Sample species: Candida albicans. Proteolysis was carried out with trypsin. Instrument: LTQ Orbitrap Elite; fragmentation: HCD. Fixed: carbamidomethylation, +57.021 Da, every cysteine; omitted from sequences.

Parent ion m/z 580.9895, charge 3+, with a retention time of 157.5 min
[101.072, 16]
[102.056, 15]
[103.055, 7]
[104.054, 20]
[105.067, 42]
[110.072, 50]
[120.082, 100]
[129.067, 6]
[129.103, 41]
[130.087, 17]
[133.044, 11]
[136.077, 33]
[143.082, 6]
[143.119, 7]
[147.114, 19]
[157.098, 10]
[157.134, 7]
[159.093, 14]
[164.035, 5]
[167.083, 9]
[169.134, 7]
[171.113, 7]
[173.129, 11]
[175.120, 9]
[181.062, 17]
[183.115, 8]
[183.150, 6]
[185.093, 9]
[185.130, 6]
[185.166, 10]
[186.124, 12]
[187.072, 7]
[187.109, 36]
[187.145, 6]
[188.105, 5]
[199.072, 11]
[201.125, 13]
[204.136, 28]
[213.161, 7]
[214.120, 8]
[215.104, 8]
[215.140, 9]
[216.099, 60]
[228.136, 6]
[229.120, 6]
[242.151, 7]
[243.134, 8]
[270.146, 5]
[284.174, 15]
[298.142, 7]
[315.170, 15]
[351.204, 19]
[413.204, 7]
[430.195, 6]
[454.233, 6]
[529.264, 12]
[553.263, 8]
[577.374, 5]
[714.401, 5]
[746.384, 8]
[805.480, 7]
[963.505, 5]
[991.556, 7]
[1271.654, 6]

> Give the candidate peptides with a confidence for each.
SQVIANHWLDLLFGK (prob. 0.99)

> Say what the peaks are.
Imm-Q (101.072), Imm-H (110.072), Imm-F (120.082), y1-18 (129.103), y1-17 (130.087), y1 (147.114), int IA-28 (157.134), Imm-W (159.093), int IA (185.130), int VI-28 (185.166), y2-18 (186.124), y2-17 (187.109), a2 (188.105), b2-17 (199.072), int LD-28 (201.125), y2 (204.136), int VI (213.161), b2 (216.099), int QV (228.136), int LD (229.120), b3-17 (298.142), b3 (315.170), y3 (351.204), y5 (577.374), y7 (805.480)

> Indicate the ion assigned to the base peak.
m/z 120.082 = Imm-F; the immonium ion of phenylalanine.

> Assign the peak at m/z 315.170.
mz=315.170; ion=b3; description=the first 3 residues (SQV), charge 1+

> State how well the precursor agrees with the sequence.
The m/z calculates to 580.9859, so the error is +6.2 ppm.

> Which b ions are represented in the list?
b2 and b3.